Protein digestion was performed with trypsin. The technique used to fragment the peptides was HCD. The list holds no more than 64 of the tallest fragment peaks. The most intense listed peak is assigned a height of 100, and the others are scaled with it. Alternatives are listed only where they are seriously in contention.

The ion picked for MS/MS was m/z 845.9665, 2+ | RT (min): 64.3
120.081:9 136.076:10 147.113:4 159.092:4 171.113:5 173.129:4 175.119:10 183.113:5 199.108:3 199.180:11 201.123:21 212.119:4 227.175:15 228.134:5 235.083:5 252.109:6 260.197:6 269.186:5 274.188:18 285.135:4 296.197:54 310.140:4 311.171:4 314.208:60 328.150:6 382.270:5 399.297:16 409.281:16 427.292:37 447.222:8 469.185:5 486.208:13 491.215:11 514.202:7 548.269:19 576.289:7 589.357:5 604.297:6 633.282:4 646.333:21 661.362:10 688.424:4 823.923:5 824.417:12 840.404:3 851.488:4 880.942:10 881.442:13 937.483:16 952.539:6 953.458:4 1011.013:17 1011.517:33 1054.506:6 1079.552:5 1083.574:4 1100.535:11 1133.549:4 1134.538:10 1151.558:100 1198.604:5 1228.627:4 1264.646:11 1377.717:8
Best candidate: ISILIPTEYITNGEK
Estimated confidence: near certain, 99%
Other contenders: none
Mods: none
Elemental formula: C77H127N17O25
Theoretical neutral mass: 1689.9189 Da
Explained intensity: 62%
Bonds covered: 10 of 14
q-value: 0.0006
Observed mass: 1689.918 Da
Stretches of unproven order: I1-S2, Y9-I10, N12-E14
Fragment ions:
| m/z | ion |
|---|---|
| 136.076 | immonium Y |
| 147.113 | y1 |
| 171.113 | internal PT-CO |
| 173.129 | a2 |
| 183.113 | b2-H2O |
| 199.108 | internal PT |
| 199.180 | internal IL-CO |
| 201.123 | b2 |
| 227.175 | internal IL |
| 296.197 | b3-H2O |
| 310.140 | internal PTE-H2O |
| 314.208 | b3 |
| 328.150 | internal PTE |
| 399.297 | a4 |
| 409.281 | b4-H2O |
| 427.292 | b4 |
| 447.222 | y4 |
| 491.215 | internal PTEY |
| 548.269 | y5 |
| 576.289 | y10++ |
| 604.297 | internal PTEYI |
| 824.417 | y7 |
| 953.458 | y8 |
| 1054.506 | y9 |
| 1133.549 | y10-H2O |
| 1134.538 | y10-NH3 |
| 1151.558 | y10 |
| 1264.646 | y11 |
| 1377.717 | y12 |